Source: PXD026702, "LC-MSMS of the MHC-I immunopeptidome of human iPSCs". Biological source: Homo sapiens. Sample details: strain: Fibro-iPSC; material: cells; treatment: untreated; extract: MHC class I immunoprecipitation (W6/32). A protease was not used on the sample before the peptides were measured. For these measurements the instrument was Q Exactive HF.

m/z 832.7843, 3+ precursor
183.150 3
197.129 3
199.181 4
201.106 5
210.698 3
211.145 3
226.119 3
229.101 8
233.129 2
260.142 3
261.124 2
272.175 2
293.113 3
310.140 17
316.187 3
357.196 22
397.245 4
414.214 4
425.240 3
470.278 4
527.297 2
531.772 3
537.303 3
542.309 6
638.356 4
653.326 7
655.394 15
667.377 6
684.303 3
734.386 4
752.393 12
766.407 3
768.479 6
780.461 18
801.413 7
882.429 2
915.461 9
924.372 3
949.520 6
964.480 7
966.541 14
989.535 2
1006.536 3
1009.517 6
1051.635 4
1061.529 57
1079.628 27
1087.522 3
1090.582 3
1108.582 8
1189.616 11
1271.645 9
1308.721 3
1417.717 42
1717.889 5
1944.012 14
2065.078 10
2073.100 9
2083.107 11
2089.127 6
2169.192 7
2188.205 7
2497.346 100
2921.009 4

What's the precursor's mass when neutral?
Neutral mass = 3 × (m/z − 1.00728) = 2495.331 Da.

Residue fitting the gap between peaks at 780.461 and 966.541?
Difference 186.080, in line with tryptophan (W) (residue mass 186.079).

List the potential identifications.
(pyro)-QSIIKNIWIPMKPYYTKVYQ
Confidence in the match: secure, 99%

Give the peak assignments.
| m/z | ion |
|---|---|
| 183.150 | int IP-CO |
| 201.106 | int PM-CO |
| 211.145 | int IP |
| 229.101 | int PM |
| 233.129 | int PY-CO |
| 260.142 | int MK |
| 261.124 | int PY |
| 293.113 | y2-NH3 |
| 310.140 | y2 |
| 357.196 | int PMK |
| 397.245 | a4 |
| 414.214 | int NIW |
| 425.240 | b4 |
| 470.278 | int IPMK |
| 527.297 | int NIWI |
| 537.303 | y4 |
| 542.309 | int KNIW |
| 638.356 | y5 |
| 653.326 | int PYYTK |
| 667.377 | b6 |
| 752.393 | int PYYTKV |
| 780.461 | b7 |
| 801.413 | y6 |
| 949.520 | b8-NH3 |
| 964.480 | y7 |
| 966.541 | b8 |
| 1051.635 | a9 |
| 1061.529 | y8 |
| 1079.628 | b9 |
| 1189.616 | y9 |
| 1417.717 | y11 |
| 1944.012 | y15 |
| 2169.192 | b18-H2O |

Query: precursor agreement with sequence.
Theoretical m/z = 832.7835, thus error = +1.0 ppm.